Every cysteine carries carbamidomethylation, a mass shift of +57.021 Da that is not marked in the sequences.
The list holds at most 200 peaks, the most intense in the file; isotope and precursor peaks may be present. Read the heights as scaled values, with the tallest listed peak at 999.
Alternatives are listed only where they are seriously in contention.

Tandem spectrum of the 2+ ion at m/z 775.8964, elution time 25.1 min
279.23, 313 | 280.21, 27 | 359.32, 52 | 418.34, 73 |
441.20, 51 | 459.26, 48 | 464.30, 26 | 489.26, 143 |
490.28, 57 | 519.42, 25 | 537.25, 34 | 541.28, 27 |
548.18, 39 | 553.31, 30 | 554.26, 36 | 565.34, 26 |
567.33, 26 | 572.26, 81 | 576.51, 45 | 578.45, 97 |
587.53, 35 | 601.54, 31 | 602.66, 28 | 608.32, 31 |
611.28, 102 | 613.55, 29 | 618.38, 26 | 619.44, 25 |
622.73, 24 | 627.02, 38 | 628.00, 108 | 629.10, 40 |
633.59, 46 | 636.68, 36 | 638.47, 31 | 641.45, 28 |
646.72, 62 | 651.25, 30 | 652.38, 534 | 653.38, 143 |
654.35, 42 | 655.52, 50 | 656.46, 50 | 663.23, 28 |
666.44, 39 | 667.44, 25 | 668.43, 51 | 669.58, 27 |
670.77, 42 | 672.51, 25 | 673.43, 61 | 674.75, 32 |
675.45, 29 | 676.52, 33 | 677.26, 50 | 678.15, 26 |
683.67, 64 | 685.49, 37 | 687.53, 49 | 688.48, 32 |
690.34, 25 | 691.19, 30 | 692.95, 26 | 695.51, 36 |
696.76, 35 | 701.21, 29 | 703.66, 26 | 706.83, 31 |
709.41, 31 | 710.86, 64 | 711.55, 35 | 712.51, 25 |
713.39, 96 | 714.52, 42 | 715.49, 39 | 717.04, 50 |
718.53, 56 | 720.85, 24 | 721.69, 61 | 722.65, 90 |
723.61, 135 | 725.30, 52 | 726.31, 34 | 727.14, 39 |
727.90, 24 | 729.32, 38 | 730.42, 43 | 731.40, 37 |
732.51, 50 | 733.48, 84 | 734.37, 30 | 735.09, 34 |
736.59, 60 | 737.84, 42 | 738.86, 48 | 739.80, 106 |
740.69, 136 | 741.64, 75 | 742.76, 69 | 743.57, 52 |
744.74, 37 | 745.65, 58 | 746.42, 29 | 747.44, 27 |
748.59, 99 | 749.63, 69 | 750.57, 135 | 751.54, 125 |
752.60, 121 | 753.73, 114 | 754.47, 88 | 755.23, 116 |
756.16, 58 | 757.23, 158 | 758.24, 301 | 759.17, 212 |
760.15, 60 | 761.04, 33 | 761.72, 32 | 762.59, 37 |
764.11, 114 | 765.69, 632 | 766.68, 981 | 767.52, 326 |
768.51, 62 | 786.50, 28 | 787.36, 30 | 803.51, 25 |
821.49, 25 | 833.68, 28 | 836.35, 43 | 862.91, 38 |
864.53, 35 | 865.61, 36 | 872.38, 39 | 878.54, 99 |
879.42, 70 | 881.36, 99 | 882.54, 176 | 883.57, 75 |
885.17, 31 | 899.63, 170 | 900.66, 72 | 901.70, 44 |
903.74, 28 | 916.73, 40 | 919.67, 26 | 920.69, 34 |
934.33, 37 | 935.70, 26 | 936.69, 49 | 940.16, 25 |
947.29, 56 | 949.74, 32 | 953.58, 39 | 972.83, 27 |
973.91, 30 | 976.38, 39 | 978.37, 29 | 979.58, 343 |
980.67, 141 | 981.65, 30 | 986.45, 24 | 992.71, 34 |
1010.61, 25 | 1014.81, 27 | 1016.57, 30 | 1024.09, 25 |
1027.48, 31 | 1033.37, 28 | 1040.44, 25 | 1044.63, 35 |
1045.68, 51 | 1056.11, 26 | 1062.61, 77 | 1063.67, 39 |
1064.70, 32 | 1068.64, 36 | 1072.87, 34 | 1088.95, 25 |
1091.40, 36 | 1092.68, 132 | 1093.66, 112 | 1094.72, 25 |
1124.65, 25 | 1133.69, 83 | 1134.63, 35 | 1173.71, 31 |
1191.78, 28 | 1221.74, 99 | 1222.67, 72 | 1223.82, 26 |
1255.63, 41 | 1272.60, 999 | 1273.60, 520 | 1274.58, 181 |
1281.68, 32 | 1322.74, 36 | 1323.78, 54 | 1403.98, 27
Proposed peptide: NNTEITLIYANER
Assignment confidence: 99%
Modified residues: none
Formula: C66H107N19O24
Source protein: NADH-cytochrome b5 reductase (LINJ_22_0600, A4HZV4)
Position in protein: 172-184
Protein's organism: Leishmania infantum
Order not fixed by the main ion series: N11-R13
Labelled peaks: 418.34 = y3 | 441.20 = b4-H2O | 459.26 = b4 | 489.26 = y4 | 572.26 = b5 | 652.38 = y5 | 653.38 = y5 iso1 | 673.43 = b6 | 765.69 = y6 | 766.68 = precursor-H2O^2 | 786.50 = b7 | 878.54 = y7 | 879.42 = y7 iso1 | 882.54 = b8-NH3 | 883.57 = b8-NH3 iso1 | 899.63 = b8 | 900.66 = b8 iso1 | 979.58 = y8 | 980.67 = y8 iso1 | 1044.63 = b9-H2O | 1062.61 = b9 | 1063.67 = b9 iso1 | 1092.68 = y9 | 1093.66 = y9 iso1 | 1133.69 = b10 | 1134.63 = b10 iso1 | 1221.74 = y10 | 1222.67 = y10 iso1 | 1322.74 = y11

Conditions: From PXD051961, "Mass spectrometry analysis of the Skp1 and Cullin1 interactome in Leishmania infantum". The sample was obtained from Leishmania infantum. Recorded for this sample: material: promastigote cells; genotype: 3xmyc-mCherry::SKP1 tagged; treatment: anti-myc pull-down, bait SKP1; extract: anti-myc immunoprecipitate, on-bead tryptic digest. The enzyme used for digestion was trypsin. MS2 spectra: CID, acquired on LTQ Orbitrap Velos. MS2 resolution: low (0.5 m/z tolerance).